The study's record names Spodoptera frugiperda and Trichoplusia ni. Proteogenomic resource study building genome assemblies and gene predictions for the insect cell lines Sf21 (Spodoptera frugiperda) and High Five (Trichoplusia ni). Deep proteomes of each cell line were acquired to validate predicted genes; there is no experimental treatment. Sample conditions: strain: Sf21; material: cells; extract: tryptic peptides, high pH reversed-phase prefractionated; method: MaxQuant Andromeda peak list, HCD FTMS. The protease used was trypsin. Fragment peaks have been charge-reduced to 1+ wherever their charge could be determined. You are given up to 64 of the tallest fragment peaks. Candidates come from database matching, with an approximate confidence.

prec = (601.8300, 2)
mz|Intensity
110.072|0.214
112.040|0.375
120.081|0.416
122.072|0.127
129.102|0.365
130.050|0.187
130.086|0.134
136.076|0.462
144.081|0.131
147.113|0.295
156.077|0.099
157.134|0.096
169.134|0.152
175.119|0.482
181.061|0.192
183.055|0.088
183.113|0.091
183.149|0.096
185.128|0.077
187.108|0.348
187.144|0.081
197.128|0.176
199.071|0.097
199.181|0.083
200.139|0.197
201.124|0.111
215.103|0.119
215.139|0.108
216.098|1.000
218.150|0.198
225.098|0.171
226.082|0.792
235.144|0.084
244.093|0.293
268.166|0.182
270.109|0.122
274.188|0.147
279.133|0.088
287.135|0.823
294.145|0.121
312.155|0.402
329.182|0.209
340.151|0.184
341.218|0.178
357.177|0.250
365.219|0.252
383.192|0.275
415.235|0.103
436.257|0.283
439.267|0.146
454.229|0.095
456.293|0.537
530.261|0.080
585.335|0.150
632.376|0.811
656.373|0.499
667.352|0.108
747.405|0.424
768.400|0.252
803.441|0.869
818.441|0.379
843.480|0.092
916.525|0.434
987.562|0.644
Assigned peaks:
y1	175.12
y4	456.29
y5	585.34
y6	656.37
y7	803.44
y8	916.53
y9	987.56
b2	216.10
b3	287.14
y4-NH3	439.27
b2-NH3	199.07
b3-NH3	270.11
b4-NH3	383.19
b5-NH3	530.26
imm(F)	120.08
Putative IDs:
- SQALFAEPIAR (very strong)
Chemical formula: C54H87N15O16 | Calculated monoisotopic mass: 1201.6455 Da | Matched intensity: 38% | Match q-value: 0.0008 | Source protein: Phosphoglycerate kinase (LOC118262502, A0A0K2CTV7) | Neutral mass: 1201.645 Da | Order not fixed by the main ion series: S1-Q2, P8-A10